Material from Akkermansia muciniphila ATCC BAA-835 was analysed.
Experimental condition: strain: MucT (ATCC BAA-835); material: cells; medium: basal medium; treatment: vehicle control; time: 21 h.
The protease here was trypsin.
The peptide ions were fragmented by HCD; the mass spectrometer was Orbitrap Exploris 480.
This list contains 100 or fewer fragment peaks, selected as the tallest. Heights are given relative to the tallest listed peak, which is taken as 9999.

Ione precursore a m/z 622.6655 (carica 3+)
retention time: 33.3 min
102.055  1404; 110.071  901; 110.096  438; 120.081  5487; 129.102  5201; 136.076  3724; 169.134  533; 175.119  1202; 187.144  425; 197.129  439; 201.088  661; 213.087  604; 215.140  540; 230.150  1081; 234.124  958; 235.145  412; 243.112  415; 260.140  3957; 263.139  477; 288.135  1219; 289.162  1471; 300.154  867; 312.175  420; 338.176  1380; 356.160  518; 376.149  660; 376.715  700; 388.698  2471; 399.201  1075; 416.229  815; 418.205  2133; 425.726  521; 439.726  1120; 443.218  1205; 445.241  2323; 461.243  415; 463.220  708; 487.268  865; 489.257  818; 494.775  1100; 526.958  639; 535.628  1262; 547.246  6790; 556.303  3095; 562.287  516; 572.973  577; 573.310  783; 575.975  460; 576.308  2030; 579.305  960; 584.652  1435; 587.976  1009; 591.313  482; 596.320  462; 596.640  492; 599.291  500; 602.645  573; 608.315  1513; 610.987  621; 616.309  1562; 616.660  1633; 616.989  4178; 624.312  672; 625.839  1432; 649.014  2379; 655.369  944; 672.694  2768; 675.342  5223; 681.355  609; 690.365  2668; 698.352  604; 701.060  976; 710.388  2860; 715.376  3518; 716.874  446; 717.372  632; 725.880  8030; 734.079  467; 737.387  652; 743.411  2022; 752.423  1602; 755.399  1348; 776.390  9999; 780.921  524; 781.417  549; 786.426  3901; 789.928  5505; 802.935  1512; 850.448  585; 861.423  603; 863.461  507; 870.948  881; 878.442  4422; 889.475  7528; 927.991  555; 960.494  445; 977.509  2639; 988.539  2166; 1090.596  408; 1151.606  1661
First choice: ISHIKYM[Oxidation]VLCNLPYR (80%)
Measured neutral mass: 1864.975 Da
Explained peaks:
110.071: immonium H
136.076: immonium Y
175.119: y1
338.176: b3
418.205: y3-NH3
439.726: y7++
445.241: b7++
489.257: y8++
494.775: b8++
616.660: precursor-H2O+++
616.989: precursor-NH3+++
861.423: y7-NH3
878.442: y7
889.475: b7
960.494: y8-NH3
977.509: y8
988.539: b8